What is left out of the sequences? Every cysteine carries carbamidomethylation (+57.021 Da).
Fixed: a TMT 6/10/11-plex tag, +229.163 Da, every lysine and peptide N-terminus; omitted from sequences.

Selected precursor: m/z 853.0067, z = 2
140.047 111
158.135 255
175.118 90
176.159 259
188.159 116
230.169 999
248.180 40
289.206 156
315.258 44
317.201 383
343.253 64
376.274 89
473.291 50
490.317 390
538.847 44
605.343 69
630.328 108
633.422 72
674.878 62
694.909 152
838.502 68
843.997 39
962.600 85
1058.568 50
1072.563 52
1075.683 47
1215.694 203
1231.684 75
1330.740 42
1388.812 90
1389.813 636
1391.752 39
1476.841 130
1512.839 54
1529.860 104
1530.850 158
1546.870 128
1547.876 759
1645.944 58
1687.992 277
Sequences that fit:
1) SPSEIKDNK (very strong, 99%)
Theoretical neutral mass: 1704.0026 Da
Mass error: -2.2 ppm
Explained intensity: 43%
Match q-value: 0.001
From protein: Calponin-homology (CH) domain-containing protein (NEMVEDRAFT_v1g239614, A7RNL3)
Order not shown by the fragments: P2-E4
Ions assigned:
230.169  whole tag
289.206  a1
317.201  b1
376.274  y1
473.291  a3
490.317  y2
605.343  y3
630.328  b4
694.909  y8^2
843.997  prec-18^2
962.600  y4
1075.683  y5
1215.694  b7
1388.812  y8

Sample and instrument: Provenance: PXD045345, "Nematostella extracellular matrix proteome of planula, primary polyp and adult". This sample is of Nematostella vectensis origin. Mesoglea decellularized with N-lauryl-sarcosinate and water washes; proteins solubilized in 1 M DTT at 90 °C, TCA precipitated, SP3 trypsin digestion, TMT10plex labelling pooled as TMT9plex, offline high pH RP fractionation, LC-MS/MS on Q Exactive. Sample details: material: decellularized mesoglea (extracellular matrix). The protein sample was treated with trypsin for digestion. Measured on Q Exactive.